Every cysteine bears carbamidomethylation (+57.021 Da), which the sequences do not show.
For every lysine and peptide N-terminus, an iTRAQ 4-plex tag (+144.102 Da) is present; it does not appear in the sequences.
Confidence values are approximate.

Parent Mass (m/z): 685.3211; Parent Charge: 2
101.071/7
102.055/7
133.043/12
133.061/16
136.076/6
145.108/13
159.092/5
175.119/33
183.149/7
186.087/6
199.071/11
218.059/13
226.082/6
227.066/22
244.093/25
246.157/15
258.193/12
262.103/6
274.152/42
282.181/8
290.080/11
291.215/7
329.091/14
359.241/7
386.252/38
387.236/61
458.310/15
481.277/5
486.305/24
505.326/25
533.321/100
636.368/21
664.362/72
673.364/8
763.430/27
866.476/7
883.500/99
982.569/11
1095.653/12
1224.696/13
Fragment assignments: 133.06 is y_1, 262.10 is y_2, 258.19 is b_1, 386.25 is b_2, 533.32 is b_3, 664.36 is b_4, 763.43 is b_5, 244.09 is y_2-H2O, 505.33 is a_3, 636.37 is a_4, 101.07 is imm Q, 102.06 is imm E, 133.04 is imm C(cam), 145.11 is intact tag
Ranking:
1. LQFMVQGCEN: almost certain
PTMs: only the fixed ones; Molecular formula: C55[13C]3H92N15[15N]O18S2; Theoretical neutral mass: 1368.6288 Da; Error: -0.8 ppm; Matched intensity: 45%; Bonds covered: 7 of 9; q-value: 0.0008; Organism: Mus musculus; Order taken from the database: Q6-C8

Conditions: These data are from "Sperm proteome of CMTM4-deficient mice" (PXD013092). The sample under study is from Mus musculus. Experimental condition: material: sperm; itraq mix: Cmtm4 knockout and wild type. The proteins had been digested by trypsin. Acquisition was done on Q Exactive.